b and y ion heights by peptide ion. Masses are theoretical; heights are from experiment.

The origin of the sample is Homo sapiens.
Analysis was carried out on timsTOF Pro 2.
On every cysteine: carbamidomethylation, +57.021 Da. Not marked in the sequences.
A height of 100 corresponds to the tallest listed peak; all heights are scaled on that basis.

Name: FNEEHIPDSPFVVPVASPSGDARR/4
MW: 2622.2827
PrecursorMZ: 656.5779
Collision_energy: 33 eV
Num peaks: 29
379.70 12 y(7)^2
391.16 14 b(3)
402.26 4 y(3)
423.21 10 y(8)^2
458.73 33 y(9)^2
508.27 13 y(10)^2
517.28 11 y(4)
535.23 14 b(9)^2
556.79 100 y(11)^2
583.76 18 b(10)^2
606.33 23 y(12)^2
655.86 2 y(13)^2
657.26 2 b(5)
657.29 15 b(11)^2
661.34 9 y(6)
729.40 4 y(14)^2
758.39 9 y(7)
770.35 11 b(6)
777.92 6 y(15)^2
845.42 12 y(8)
916.46 5 y(9)
927.48 6 y(18)^2
982.43 8 b(8)
1054.01 5 b(20)^2
1069.46 2 b(9)
1112.58 13 y(11)
1211.65 4 y(12)
1313.58 10 b(11)
1412.65 2 b(12)

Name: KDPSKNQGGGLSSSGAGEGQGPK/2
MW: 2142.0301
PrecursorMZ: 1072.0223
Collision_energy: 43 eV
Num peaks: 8
486.27 60 y(5)
556.31 100 b(5)
672.33 12 y(7)
800.39 63 y(9)
1061.49 14 y(12)
1169.59 14 b(12)
1288.61 16 y(15)
1587.74 27 y(18)

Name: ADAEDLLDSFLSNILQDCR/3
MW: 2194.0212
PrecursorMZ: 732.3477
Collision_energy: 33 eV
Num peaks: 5
578.24 33 y(4)
691.32 100 y(5)
804.40 15 y(6)
843.37 15 b(8)
1077.47 73 b(10)

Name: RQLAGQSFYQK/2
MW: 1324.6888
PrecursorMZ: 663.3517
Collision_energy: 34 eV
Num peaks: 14
275.17 91 y(2)
398.25 52 b(3)
438.23 12 y(3)
469.29 31 b(4)
526.31 11 b(5)
585.30 72 y(4)
654.37 47 b(6)
741.40 54 b(7)
857.42 41 y(7)
888.47 52 b(8)
928.45 30 y(8)
1041.54 100 y(9)
1051.53 77 b(9)
1179.59 42 b(10)